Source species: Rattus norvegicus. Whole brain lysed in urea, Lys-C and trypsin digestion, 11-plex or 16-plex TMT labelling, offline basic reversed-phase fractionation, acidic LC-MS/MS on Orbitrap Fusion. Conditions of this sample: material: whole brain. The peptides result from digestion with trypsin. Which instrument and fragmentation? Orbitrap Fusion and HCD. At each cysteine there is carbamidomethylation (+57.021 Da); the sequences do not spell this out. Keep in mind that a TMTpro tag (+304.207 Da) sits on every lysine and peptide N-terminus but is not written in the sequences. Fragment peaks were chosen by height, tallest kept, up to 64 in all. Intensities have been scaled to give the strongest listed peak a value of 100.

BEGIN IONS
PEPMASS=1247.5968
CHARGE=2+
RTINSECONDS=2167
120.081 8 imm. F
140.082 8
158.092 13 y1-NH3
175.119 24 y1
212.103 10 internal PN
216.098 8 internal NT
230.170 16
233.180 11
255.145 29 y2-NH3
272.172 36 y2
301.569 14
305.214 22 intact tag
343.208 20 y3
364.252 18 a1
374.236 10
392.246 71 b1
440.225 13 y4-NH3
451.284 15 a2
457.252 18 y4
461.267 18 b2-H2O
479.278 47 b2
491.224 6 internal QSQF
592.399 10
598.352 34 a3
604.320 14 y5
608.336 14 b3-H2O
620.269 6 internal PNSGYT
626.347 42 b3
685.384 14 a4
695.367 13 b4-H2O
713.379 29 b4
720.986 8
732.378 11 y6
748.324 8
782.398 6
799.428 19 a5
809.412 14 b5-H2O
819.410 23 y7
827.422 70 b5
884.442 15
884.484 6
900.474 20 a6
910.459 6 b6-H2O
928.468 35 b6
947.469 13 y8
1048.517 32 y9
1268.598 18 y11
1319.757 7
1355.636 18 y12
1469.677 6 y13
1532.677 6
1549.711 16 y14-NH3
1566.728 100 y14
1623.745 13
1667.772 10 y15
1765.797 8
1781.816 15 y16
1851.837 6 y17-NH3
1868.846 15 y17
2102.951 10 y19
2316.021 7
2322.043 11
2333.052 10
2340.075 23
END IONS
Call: SSFSNTPNSGYTQSQFNAPR
Chance of being right: 0.99
Other contenders: none in contention
Modified residues: only the fixed ones
Elemental formula: C101[13C]7H161N29[15N]2O37
Precursor error: -2.2 ppm
Backbone bonds with an ion: 18 of 19
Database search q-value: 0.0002
From protein: Caprin-1 (Caprin1, Q5M9G3)
Taxon: Rattus norvegicus
Measured neutral mass: 2493.179 Da
Residues whose order the peaks leave open: G10-Y11